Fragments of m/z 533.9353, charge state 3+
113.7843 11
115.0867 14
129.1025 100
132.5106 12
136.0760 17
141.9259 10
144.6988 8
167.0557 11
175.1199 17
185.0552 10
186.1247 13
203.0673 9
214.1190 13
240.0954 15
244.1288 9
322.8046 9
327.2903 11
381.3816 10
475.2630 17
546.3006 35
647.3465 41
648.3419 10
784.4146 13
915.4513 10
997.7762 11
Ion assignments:
m/z 175.1199: y1 +R
m/z 475.2630: y4 +SVN
m/z 546.3006: y5 +A
m/z 647.3465: y6 +T
m/z 784.4146: y7 +H
m/z 915.4513: y8 +M
m/z 203.0673: a2
Likeliest peptide: DDKNVLMHTASVNR, 90%
Elemental formula: C65H110N22O23S; Monoisotopic mass: 1598.7835 Da; Precursor mass error: +0.4 ppm; Bonds covered: 6 of 13; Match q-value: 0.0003; Protein match: Enoyl-CoA hydratase/isomerase domain-containing protein (LtaPh_3633800, A0A640KUU3); Residues whose order the peaks leave open: D1-L6, S11-N13

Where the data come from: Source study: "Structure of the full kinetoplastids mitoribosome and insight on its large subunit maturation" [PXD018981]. Species in the dataset: Leishmania tarentolae and Trypanosoma cruzi cruzi. The proteins had been digested by trypsin. The instrument used was Q Exactive.